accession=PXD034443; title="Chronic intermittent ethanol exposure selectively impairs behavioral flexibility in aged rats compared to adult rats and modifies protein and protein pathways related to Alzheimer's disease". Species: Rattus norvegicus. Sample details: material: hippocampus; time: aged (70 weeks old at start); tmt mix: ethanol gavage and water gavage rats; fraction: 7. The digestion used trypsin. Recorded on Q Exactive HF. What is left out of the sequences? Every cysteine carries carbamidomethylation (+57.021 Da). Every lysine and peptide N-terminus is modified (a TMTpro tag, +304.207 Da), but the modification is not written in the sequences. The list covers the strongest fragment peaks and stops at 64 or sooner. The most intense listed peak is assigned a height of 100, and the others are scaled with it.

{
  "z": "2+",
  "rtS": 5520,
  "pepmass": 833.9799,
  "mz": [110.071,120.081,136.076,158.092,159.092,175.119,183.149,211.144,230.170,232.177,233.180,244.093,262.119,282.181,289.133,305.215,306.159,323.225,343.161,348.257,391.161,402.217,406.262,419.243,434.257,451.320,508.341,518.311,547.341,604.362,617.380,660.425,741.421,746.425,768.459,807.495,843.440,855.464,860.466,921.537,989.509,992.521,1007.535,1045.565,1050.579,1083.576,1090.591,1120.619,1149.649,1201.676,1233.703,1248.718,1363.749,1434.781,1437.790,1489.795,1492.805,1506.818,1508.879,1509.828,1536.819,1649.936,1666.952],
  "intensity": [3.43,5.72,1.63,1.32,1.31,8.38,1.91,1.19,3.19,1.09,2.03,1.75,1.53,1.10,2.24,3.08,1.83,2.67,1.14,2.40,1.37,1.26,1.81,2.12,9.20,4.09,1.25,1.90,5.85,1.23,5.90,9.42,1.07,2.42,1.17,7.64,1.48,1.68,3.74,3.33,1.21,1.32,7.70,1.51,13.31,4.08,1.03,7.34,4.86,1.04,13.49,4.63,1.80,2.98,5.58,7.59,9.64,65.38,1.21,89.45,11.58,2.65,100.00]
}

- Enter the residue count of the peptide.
  A total of 11 residues.

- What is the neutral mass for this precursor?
  1665.945 Da, from (m/z − 1.00728) × 2.

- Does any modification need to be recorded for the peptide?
  No, nothing to report.

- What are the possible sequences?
  ELLFNEVVIMR, 99%

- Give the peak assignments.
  {"y1 +R": 175.119, "y2 +M": 306.159, "y3 +I": 419.243, "y4 +V": 518.311, "y5 +V": 617.380, "y6 +E": 746.425, "y7 +N": 860.466, "y8 +F": 1007.535, "y9 +L": 1120.619, "y10 +L": 1233.703, "b1 +E": 434.257, "b2 +L": 547.341, "b3 +L": 660.425, "b4 +F": 807.495, "b5 +N": 921.537, "b6 +E": 1050.579, "b7 +V": 1149.649, "b8 +V": 1248.718, "y1-NH3": 158.092, "y2-NH3": 289.133, "y3-NH3": 402.217, "y7-NH3": 843.440, "a1": 406.262, "precursor": 1666.952, "int. NEV": 343.161, "int. FNE": 391.161, "imm F": 120.081, "cleaved tag": 305.215}

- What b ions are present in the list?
  b1, b2, b3, b4, b5, b6, b7 and b8.

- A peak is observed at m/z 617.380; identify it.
  The peak at m/z 617.380 is assigned to y5, which represents the last 5 residues (VVIMR), charge 1+.